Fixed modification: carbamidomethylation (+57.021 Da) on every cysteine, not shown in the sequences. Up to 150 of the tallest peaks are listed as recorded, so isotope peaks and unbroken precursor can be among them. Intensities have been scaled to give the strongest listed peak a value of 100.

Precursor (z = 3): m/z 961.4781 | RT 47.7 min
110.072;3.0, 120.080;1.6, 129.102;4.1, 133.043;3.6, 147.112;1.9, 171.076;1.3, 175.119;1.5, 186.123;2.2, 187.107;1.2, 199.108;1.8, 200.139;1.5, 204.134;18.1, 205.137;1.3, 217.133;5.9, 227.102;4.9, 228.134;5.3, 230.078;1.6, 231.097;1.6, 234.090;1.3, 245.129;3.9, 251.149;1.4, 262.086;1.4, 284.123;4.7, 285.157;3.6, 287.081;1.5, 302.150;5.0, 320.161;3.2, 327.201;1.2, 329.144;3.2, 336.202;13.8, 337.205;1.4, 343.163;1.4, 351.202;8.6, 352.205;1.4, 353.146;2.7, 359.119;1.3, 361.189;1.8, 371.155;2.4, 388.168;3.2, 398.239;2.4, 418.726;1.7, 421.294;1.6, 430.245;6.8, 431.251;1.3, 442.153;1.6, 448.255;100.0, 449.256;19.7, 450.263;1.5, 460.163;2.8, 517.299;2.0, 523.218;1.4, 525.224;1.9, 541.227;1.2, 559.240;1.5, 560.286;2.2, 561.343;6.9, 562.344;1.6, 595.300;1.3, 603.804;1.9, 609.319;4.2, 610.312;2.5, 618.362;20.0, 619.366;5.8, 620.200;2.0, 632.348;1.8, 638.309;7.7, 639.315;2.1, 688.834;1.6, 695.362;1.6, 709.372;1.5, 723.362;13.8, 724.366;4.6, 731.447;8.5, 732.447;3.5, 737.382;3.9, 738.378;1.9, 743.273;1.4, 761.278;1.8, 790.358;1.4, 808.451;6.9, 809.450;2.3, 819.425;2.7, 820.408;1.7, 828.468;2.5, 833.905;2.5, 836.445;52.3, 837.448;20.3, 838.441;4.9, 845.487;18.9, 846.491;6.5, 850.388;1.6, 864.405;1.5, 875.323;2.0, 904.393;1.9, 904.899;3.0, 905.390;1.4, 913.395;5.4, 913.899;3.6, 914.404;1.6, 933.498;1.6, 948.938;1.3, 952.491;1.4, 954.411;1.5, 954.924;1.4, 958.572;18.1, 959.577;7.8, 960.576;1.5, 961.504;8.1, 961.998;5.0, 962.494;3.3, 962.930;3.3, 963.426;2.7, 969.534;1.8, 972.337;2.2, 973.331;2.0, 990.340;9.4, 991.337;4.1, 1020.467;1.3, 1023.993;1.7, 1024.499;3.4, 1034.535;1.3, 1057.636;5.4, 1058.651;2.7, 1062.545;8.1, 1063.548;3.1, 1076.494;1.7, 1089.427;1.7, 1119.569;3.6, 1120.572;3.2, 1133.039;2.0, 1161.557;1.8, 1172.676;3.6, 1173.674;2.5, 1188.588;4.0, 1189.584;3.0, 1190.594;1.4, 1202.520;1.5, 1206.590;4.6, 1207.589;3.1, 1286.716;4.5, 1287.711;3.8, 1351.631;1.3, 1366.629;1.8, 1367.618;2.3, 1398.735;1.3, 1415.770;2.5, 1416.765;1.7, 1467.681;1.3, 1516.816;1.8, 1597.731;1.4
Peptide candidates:
1. VVHICNLPEGSCTENDVINLGLPFGK (high, 99%)
Molecular formula: C125H200N34O40S2; Calculated monoisotopic mass: 2881.4102 Da; Matched intensity: 81%; Cleavages seen: 22 of 25; Order taken from the database: V1-H3, I4-C5
Ion assignments:
- 147.112: y1+
- 204.134: y2+
- 351.202: y3+
- 448.255: y4+
- 561.343: y5+
- 618.362: y6+
- 731.447: y7+
- 845.487: y8+
- 958.572: y9+
- 1057.636: y10+
- 1172.676: y11+
- 1286.716: y12+
- 1415.770: y13+
- 1516.816: y14+
- 1023.993: y19++
- 336.202: b3+
- 609.319: b5+
- 723.362: b6+
- 836.445: b7+
- 418.726: b7++
- 933.498: b8+
- 1062.545: b9+
- 1119.569: b10+
- 560.286: b10++
- 1206.590: b11+
- 603.804: b11++
- 1366.629: b12+
- 1467.681: b13+
- 913.395: b16++
- 1076.494: b19++
- 1133.039: b20++
- 1161.557: b21++
- 129.102: y1-H2O+
- 186.123: y2-H2O+
- 187.107: y2-NH3+
- 430.245: y4-H2O+
- 828.468: y8-NH3+
- 1398.735: y13-NH3+
- 819.425: b7-NH3+
- 1188.588: b11-H2O+
- 790.358: b14-NH3++
- 904.393: b16-H2O++
- 954.411: b17-NH3++
- 695.362: a6+
- 808.451: a7+
- 199.108: internal PE-CO
- 200.139: internal NL-CO
- 217.133: internal PF-CO
- 227.102: internal PE
- 228.134: internal NL
- 230.078: internal ND
- 231.097: internal TE
- 234.090: internal CT-CO
- 245.129: internal PF
- 251.149: internal HI
- 262.086: internal CT
- 284.123: internal PEG
- 285.157: internal NLG
- 302.150: internal PFG
- 327.201: internal VIN
- 329.144: internal NDV
- 359.119: internal END
- 371.155: internal PEGS
- 388.168: internal ICN
- 398.239: internal INLG
- 525.224: internal HICN
- 110.072: imm. H
- 120.080: imm. F
- 133.043: imm. C(cam)
- 205.137: y2+ 13C
- 337.205: b3+ 13C
- 352.205: y3+ 13C
- 431.251: y4-H2O+ 13C
- 449.256: y4+ 13C
- 450.263: y4+ 13C2
- 562.344: y5+ 13C
- 619.366: y6+ 13C
- 724.366: b6+ 13C
- 732.447: y7+ 13C
- 809.450: a7+ 13C
- 837.448: b7+ 13C
- 846.491: y8+ 13C
- 904.899: b16-H2O++ 13C
- 913.899: b16++ 13C
- 914.404: b16++ 13C2
- 959.577: y9+ 13C
- 960.576: y9+ 13C2
- 1024.499: y19++ 13C
- 1063.548: b9+ 13C
- 1120.572: b10+ 13C
- 1173.674: y11+ 13C
- 1189.584: b11-H2O+ 13C
- 1190.594: b11-H2O+ 13C2
- 1207.589: b11+ 13C
- 1287.711: y12+ 13C
- 1416.765: y13+ 13C

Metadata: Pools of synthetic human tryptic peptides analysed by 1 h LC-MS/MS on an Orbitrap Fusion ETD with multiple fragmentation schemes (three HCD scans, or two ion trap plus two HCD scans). Sample details: run type: standard. Note that fragmentation was by HCD. Sample: chemically synthesised peptides.